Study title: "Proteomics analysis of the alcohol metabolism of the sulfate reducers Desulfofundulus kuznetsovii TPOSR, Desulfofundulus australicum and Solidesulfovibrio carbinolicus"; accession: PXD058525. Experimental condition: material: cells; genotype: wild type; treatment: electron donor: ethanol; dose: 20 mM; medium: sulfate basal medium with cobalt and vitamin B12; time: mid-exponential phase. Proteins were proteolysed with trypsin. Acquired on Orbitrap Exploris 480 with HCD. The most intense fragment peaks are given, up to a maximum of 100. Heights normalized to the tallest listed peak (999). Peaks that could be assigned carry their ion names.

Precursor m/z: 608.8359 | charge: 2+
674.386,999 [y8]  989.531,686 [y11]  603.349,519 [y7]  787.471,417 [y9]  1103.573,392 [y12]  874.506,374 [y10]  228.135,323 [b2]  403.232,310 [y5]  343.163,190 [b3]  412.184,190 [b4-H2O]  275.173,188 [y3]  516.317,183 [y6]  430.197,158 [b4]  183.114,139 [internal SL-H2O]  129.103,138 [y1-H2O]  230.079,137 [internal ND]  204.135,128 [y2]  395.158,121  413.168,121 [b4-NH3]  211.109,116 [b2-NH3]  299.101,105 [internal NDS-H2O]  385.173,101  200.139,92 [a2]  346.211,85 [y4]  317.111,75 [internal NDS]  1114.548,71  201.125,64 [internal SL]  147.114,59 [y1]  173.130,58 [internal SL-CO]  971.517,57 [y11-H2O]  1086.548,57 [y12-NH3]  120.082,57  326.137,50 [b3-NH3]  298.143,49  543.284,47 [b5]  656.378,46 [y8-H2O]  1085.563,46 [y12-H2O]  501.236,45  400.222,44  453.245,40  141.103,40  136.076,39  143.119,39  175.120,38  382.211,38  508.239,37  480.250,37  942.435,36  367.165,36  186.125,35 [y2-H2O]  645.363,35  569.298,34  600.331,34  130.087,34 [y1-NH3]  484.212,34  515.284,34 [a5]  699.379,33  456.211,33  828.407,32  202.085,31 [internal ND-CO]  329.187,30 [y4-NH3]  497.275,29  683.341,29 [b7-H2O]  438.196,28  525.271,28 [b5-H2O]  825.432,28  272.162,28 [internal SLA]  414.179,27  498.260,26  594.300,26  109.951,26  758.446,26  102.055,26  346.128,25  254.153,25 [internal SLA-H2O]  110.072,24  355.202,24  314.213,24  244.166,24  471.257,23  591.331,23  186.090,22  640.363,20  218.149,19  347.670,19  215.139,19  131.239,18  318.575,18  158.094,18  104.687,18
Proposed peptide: INDSLASLGAAGK
Reliability: very strong
Modified residues: none
Monoisotopic mass: 1215.6459 Da
Protein: Multidrug transporter AcrB (C3Y92_00850, A0A4P6HHP1)
Precursor neutral mass: 1215.657 Da